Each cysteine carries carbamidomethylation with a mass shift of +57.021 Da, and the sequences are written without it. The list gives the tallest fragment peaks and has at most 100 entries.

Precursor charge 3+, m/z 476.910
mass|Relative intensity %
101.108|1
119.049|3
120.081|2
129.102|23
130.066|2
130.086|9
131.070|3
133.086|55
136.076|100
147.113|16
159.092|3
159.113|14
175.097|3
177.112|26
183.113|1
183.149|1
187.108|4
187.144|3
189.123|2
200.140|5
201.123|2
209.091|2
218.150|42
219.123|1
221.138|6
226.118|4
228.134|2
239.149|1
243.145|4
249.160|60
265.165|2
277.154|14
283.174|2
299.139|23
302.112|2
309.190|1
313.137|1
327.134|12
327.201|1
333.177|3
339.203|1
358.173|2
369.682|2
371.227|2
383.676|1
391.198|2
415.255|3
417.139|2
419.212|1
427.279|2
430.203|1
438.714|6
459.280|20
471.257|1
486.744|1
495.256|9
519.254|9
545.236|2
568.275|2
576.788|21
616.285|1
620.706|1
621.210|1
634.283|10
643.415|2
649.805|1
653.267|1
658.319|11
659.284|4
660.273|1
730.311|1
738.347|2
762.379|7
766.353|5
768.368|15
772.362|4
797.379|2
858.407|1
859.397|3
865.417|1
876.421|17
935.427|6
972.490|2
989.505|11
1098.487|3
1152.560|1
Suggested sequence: IYYLNKN(deam)WDAK (near certain)
Mods: deamidation on N7 | Chemical formula: C68H97N15O19 | Calculated monoisotopic mass: 1427.7085 Da | Intensity explained: 66% | Protein: Prolyl hydroxylase EGLN3 (EGLN3, Q9H6Z9) | Residues: 149-159 | Observed mass: 1427.708 Da
Marked peaks:
mz,ion
147.113,y1
218.150,y2
333.177,y3
519.254,y4
634.283,y5
762.379,y6
876.421,y7
438.714,y7^2
989.505,y8
495.256,y8^2
1152.560,y9
576.788,y9^2
658.319,y10^2
277.154,b2
129.102,y1-H2O
130.086,y1-NH3
200.140,y2-H2O
201.123,y2-NH3
858.407,y7-H2O
859.397,y7-NH3
430.203,y7-NH3^2
486.744,y8-NH3^2
568.275,y9-NH3^2
649.805,y10-NH3^2
249.160,a2
228.134,internal-LN
243.145,internal-NK
299.139,internal-YY-CO
302.112,internal-N(deam)W
327.134,internal-YY
358.173,internal-NKN(deam)
391.198,internal-YLN
417.139,internal-N(deam)WD
471.257,internal-LNKN(deam)
545.236,internal-KN(deam)WD
101.108,imm K
136.076,imm Y
159.092,imm W

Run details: The biological material was derived from Homo sapiens. The sample: strain: HEK293T; medium: DMEM with 10% fetal calf serum and 2 mM glutamine; method: Q Exactive, HCD, label-free. Fragmentation mode: HCD.